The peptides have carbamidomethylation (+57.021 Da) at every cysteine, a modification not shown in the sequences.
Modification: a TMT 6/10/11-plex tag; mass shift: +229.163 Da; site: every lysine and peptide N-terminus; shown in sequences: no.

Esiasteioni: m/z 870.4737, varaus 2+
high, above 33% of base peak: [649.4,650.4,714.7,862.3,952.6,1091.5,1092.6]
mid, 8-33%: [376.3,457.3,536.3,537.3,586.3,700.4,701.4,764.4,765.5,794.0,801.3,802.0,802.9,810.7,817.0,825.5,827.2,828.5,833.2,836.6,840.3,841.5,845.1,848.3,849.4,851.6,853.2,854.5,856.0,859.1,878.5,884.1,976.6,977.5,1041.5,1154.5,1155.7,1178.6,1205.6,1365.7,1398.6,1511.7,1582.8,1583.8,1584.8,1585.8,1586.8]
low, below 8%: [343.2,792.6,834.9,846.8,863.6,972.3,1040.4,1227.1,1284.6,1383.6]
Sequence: LNENYLDICK (99%)
Modifications: only the fixed ones
Elemental formula: C71[13C]8H128N16[15N]2O23S
Mass error: -0.1 ppm
Matched intensity: 31%
Source protein: Iron transport multicopper oxidase FET5 (FET5, P43561)
Position in protein: 524-533
Organism: Saccharomyces cerevisiae
Neutral mass: 1738.933 Da
Residues the ladder does not order: Y5-L6
Matched peaks:
y1	376.3
y2	536.3
y3	649.4
y4	764.4
y7	1154.5
b1	343.2
b2	457.3
b3	586.3
b4	700.4
b6	976.6
b7	1091.5
p-NH3++	862.3
y2 iso1	537.3
b4 iso1	701.4
b6 iso1	977.5

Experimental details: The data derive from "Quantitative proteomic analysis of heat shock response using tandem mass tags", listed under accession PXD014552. Sampled organism(s): Saccharomyces cerevisiae. Experimental condition: run type: fraction series; method: TMT 2-plex, multinotch SPS-MS3, Orbitrap Fusion; fraction: super-fraction 5. Expect fragment mass errors of up to 0.5 m/z.